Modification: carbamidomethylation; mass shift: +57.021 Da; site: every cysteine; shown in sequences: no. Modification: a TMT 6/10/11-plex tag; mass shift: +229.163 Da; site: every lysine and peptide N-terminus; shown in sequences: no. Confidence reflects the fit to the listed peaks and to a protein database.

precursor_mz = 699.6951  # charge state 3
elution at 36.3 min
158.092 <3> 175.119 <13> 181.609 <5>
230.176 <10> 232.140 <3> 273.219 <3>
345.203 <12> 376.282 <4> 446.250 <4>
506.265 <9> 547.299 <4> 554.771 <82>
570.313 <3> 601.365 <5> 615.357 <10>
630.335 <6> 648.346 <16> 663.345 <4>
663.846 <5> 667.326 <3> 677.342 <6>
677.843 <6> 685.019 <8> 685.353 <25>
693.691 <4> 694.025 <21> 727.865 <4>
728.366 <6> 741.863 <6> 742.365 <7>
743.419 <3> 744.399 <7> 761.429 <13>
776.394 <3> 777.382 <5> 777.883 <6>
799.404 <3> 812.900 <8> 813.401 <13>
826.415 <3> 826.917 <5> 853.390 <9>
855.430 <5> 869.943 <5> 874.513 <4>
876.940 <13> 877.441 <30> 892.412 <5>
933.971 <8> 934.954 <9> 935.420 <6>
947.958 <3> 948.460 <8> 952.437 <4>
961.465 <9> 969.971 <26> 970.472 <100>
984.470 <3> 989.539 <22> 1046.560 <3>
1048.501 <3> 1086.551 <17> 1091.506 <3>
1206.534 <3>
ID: DTTTIIDGVGEEAAIQGR + a sodium ion in place of a proton (+21.982 Da) (site open), probability 90%
Protein match: Chaperonin GroEL (groEL, P0A6F7) | Position in protein: 328-345 | Species: Escherichia coli | Precursor neutral mass: 2096.063 Da
Assignments: {"554.771": "y11^2", "989.539": "b7", "694.025": "prec-NH3^3", "648.346": "b4", "175.119": "y1", "761.429": "b5", "876.940": "y17^2", "345.203": "b1", "615.357": "y6", "744.399": "y7", "935.420": "y9-NH3", "630.335": "b4-H2O", "826.917": "y16^2 iso1", "547.299": "b3", "693.691": "prec-H2O^3", "446.250": "b2", "952.437": "y9", "874.513": "b6", "1206.534": "y12-NH3", "158.092": "y1-NH3", "743.419": "b5-H2O", "232.140": "y2", "1091.506": "y11-NH3", "1046.560": "b8", "826.415": "y16^2"}

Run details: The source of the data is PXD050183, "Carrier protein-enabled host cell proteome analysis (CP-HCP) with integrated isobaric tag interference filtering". The sample derives from Escherichia coli. Sample details: strain: DH5-alpha; material: cell lysate digest; medium: LB broth. Digested with trypsin. Instrument: Orbitrap Fusion, HCD.